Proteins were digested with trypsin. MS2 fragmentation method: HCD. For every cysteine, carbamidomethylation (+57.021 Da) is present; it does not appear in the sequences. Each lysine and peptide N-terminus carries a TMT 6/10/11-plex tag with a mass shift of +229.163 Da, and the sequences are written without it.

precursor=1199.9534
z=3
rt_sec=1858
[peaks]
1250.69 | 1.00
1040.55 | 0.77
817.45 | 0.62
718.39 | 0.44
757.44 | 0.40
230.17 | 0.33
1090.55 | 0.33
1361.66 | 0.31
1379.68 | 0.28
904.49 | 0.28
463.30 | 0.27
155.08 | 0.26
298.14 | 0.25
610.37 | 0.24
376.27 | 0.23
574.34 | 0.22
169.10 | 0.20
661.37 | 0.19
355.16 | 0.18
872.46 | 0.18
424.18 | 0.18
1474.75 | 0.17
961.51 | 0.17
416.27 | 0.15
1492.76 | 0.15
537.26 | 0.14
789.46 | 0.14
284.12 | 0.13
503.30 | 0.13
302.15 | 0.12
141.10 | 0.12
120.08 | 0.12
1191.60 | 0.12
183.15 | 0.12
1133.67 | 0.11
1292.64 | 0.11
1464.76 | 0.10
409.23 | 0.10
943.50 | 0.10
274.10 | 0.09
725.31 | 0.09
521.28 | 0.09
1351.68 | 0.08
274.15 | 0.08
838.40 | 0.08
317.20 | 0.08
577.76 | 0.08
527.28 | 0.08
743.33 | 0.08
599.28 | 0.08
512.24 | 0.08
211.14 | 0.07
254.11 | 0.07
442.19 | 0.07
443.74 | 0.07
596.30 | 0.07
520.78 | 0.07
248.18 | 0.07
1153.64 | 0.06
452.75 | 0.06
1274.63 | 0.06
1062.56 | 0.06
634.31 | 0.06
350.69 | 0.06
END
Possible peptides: {"SVSASGVSGETTSIPGFPAEGSIPLPADFFSK": "99%"}
Mods: only the fixed ones
Formula: C157[13C]8H255N35[15N]2O52
Error: -7.6 ppm
Bonds covered: 23 of 31
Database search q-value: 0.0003
Order taken from the database: P15-I23
Identified fragments:
120.08  immonium F
141.10  PA-28 internal
155.08  PG internal
169.10  PA internal
183.15  IP-28 internal
211.14  IP internal
230.17  intact tag
274.10  SGE internal
284.12  PAD internal
298.14  PAE internal
302.15  PGF internal
317.20  b1
355.16  PAEG internal
376.27  y1
416.27  b2
442.19  PAEGS internal
463.30  y2
503.30  b3
520.78  y7^2
574.34  b4
599.28  PGFPAE internal
610.37  y3
661.37  b5
718.39  b6
757.44  y4
789.46  a7
817.45  b7
872.46  y5
904.49  b8
943.50  y6
961.51  b9
1040.55  y7
1062.56  a10
1090.55  b10
1153.64  y8
1191.60  b11
1250.69  y9
1274.63  b12-18
1292.64  b12
1351.68  a13
1361.66  b13-18
1379.68  b13
1464.76  a14
1474.75  b14-18
1492.76  b14